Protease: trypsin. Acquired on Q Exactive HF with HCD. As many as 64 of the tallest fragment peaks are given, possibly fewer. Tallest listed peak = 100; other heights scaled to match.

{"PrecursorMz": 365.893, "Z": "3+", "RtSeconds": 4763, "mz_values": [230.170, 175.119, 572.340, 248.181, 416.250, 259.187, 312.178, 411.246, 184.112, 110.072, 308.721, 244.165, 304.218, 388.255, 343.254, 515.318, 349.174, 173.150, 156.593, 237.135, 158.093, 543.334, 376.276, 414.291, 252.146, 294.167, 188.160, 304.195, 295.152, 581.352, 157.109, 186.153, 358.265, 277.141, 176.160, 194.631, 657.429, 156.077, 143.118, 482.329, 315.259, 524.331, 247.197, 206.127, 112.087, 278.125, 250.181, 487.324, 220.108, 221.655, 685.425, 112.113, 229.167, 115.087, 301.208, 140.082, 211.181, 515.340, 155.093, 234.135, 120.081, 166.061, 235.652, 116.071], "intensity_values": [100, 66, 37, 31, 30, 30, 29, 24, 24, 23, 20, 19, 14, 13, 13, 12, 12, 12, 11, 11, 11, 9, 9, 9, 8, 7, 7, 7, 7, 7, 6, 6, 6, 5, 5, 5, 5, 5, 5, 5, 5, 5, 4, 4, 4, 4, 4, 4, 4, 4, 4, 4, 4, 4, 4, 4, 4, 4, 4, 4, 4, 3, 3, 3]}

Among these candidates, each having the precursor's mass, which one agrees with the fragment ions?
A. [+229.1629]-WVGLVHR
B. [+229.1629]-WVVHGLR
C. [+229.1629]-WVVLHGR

Answer: A ([+229.1629]-WVGLVHR). A count of matched b and y ions gives 11 for A, 4 for B and 4 for C.

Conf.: very strong, 99%
Interpreted peaks: 230.170 cleaved tag, 175.119 y1, 572.340 b3, 416.250 b1, 312.178 y2, 411.246 y3, 110.072 immonium H, 388.255 a1, 515.318 b2, 156.593 y2 2+, 158.093 y1-NH3, 294.167 y2-H2O, 295.152 y2-NH3, 581.352 y5, 157.109 y1-H2O, 657.429 a4, 524.331 y4, 206.127 y3 2+, 112.087 immonium R-NH3, 487.324 a2, 685.425 b4